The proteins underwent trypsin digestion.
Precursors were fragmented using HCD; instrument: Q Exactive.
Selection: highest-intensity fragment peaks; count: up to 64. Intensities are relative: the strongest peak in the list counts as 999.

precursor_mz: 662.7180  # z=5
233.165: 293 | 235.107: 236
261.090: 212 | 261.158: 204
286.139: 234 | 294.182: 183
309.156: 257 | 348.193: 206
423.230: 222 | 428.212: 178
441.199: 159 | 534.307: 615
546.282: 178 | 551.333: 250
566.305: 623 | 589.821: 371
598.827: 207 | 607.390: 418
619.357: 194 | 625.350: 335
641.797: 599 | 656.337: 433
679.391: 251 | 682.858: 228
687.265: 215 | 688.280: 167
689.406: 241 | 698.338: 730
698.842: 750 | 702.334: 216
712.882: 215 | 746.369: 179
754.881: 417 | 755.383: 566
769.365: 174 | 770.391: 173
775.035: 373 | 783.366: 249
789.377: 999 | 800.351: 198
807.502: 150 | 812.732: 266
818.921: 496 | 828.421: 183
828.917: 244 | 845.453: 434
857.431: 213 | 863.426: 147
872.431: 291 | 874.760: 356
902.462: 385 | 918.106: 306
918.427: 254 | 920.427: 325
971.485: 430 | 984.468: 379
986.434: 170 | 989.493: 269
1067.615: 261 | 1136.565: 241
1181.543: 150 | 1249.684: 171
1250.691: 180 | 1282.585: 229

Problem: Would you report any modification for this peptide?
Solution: None to report.

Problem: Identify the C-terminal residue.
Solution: Lysine (K)

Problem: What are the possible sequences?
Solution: GVEAAMEWLFAHSEDPDIDEPYKLPQGHK - confident, 99%

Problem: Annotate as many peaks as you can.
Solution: 566.305 y5, 679.391 y6 +L, 1067.615 y9 +PYK, 534.307 y9 2+, 598.827 y10 2+ +E, 656.337 y11 2+ +D, 712.882 y12 2+ +I, 770.391 y13 2+ +D, 818.921 y14 2+ +P, 546.282 y14 3+, 984.468 y17 2+ +SED, 702.334 y18 3+ +H, 775.035 y20 3+ +FA, 812.732 y21 3+ +L, 874.760 y22 3+ +W, 286.139 b3 +GVE, 428.212 b5 +AA, 589.821 y10-H2O 2+, 441.199 int(DPDI)

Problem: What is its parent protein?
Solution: UBA domain-containing protein (NEMVEDRAFT_v1g210690, A7SDP9), residues 29 to 57.

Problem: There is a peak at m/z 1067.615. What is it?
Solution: Ion y9 is the peak at m/z 1067.615: the last 9 residues (PYKLPQGHK), charge 1+.

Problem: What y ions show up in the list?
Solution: y5, y6, y9, y10, y11, y12, y13, y14, y17, y18, y20, y21 and y22.